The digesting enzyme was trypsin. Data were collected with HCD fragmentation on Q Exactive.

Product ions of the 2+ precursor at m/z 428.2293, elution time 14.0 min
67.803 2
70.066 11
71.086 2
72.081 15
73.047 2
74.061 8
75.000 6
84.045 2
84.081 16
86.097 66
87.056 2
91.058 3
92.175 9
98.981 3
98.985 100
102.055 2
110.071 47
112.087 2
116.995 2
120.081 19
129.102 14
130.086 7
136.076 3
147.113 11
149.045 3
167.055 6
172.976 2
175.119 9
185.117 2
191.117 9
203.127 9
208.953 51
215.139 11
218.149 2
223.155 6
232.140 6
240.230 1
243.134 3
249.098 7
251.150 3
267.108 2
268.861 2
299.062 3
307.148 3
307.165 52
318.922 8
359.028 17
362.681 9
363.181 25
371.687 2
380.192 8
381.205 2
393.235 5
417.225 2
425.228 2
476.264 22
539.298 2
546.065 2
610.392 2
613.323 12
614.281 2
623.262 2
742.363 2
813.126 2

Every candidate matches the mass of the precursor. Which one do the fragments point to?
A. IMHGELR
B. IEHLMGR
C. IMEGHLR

Option B, IEHLMGR. Matched b and y ion counts: 3 for A, 10 for B and 3 for C.

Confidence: very strong
Matched peaks: {"y1": 175.119, "y2": 232.140, "y3": 363.181, "y4": 476.264, "y5": 613.323, "y5^2": 307.165, "y6": 742.363, "y6^2": 371.687, "b2": 243.134, "b3": 380.192, "y6-H2O^2": 362.681, "a2": 215.139, "internal HL-CO": 223.155, "internal EH-H2O": 249.098, "internal HL": 251.150, "internal EH": 267.108, "Imm-E-H2O": 84.045, "Imm-L/I": 86.097, "Imm-E": 102.055, "Imm-H": 110.071, "Imm-R-NH3": 112.087}